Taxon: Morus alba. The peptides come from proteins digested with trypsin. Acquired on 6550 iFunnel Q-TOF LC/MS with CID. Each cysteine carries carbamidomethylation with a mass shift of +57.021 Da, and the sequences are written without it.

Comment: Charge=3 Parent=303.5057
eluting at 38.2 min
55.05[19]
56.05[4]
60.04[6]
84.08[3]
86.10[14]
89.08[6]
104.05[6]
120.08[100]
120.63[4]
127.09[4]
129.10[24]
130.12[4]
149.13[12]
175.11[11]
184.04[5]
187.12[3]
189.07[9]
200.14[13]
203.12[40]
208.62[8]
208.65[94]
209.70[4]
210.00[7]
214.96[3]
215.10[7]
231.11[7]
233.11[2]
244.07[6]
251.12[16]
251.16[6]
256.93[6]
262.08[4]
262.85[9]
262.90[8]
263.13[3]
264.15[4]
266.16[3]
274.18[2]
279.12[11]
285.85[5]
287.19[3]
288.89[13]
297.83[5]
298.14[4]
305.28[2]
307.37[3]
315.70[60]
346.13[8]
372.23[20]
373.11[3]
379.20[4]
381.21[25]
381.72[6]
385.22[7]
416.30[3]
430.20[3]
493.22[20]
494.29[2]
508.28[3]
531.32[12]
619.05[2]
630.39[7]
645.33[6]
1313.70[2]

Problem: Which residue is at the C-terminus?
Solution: That is arginine (R).

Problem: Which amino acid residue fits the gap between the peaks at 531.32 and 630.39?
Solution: Taking the difference yields 99.07, in agreement with valine (V), residue mass 99.07.

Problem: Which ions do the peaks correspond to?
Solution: 86.10 is L/I immonium, 104.05 is M immonium, 120.08 is F immonium, 200.14 is y3-NH3++, 208.65 is y3++, 215.10 is internal-VD, 231.11 is internal-MV, 251.12 is a2, 266.16 is y4++, 279.12 is b2, 297.83 is precursor-NH3+++, 315.70 is y5++, 381.21 is y6++, 416.30 is y3, 493.22 is b4, 531.32 is y4, 630.39 is y5

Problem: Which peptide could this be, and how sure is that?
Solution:
1. FMVDLKR: 85%

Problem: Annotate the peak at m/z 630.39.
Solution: The peak at m/z 630.39 comes from y5, that is, the last 5 residues (VDLKR), charge 1+.

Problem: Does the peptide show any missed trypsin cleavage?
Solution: Missed cleavages: 1; C-terminal to K6.

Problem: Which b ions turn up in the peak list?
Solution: b2 and b4.